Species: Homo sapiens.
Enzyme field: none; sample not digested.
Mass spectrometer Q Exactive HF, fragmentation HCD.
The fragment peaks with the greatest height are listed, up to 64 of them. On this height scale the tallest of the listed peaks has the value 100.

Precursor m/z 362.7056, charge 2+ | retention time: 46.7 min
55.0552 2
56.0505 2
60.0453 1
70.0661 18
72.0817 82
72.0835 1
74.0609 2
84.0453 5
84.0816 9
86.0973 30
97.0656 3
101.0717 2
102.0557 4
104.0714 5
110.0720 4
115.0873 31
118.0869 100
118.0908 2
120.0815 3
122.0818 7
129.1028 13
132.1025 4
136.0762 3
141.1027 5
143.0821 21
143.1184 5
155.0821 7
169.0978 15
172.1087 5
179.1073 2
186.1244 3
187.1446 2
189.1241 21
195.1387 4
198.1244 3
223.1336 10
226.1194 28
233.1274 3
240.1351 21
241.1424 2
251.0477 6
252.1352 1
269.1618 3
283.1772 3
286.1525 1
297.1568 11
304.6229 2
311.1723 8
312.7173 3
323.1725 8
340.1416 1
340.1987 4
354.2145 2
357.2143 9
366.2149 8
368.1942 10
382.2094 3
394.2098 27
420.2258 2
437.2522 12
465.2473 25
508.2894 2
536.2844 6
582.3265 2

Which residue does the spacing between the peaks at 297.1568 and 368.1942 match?
The difference is 71.0374, which corresponds to alanine (A), residue mass 71.0371.

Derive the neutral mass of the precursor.
Neutral mass: 723.397 Da; formula: (m/z − 1.00728) × 2.

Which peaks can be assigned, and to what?
70.0661 Imm-P, 72.0817 Imm-V, 115.0873 a2, 118.0869 y1, 141.1027 int(AP-CO), 143.0821 b2, 155.0821 int(PG), 169.0978 int(AP), 189.1241 y2, 226.1194 int(APG), 240.1351 b3, 269.1618 a4, 297.1568 b4, 311.1723 int(APAA), 323.1725 int(PGAP), 340.1987 a5, 357.2143 y4, 368.1942 b5, 394.2098 int(PGAPA), 437.2522 a6, 465.2473 b6, 508.2894 a7, 536.2844 b7, 582.3265 y7

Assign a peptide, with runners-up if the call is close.
AAPGAPAAV
Probability: 0.95